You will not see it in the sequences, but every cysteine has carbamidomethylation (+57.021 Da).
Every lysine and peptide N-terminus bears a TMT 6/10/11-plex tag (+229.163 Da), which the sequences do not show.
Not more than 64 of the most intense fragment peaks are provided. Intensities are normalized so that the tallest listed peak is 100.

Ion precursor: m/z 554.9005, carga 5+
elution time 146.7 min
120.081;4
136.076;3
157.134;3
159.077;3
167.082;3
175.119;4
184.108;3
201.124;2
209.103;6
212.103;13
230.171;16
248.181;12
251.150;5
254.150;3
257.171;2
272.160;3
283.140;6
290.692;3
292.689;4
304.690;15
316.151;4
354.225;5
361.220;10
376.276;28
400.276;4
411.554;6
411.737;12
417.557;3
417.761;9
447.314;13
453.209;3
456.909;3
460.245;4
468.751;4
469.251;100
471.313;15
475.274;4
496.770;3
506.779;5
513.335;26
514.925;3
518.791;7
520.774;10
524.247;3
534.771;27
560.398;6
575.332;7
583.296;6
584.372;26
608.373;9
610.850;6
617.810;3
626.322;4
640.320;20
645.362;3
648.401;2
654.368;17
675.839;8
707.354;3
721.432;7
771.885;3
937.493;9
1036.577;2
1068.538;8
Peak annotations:
159.077  int. SA
184.108  int. PN-CO
201.124  int. LS
209.103  int. AH
212.103  int. PN
230.171  whole tag
251.150  int. LH
254.150  int. ALS-H2O
257.171  y2^2
272.160  int. ALS
283.140  int. PNA
292.689  y3^2
304.690  b4^2
316.151  int. LSD
354.225  b5^2
361.220  y4^2
376.276  y1
400.276  b2
411.737  b6^2
417.761  y5^2
453.209  int. SDLH
460.245  b7-H2O^2
469.251  b7^2
471.313  b3
475.274  y6^2
513.335  y2
518.791  y7^2
534.771  b8^2
575.332  y8^2
583.296  b9^2
584.372  y3
608.373  b4
610.850  y9^2
640.320  b10^2
645.362  y10-H2O^2
654.368  y10^2
675.839  b11^2
721.432  y4
937.493  b7
1036.577  y7
1068.538  b8
Candidate: AVAHVDDMPNALSALSDLHAHK
Est. probability: 99%
Next best: nothing close
Mods: only the fixed ones
Monoisotopic mass: 2769.4638 Da
Precursor mass error: +0.8 ppm
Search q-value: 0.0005
Protein's organism: Homo sapiens
Observed mass: 2769.466 Da
Order taken from the database: A1-V2

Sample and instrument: The sample derives from Homo sapiens. Proteolytic enzyme: trypsin. For these measurements the instrument was Q Exactive and fragmentation was done by HCD.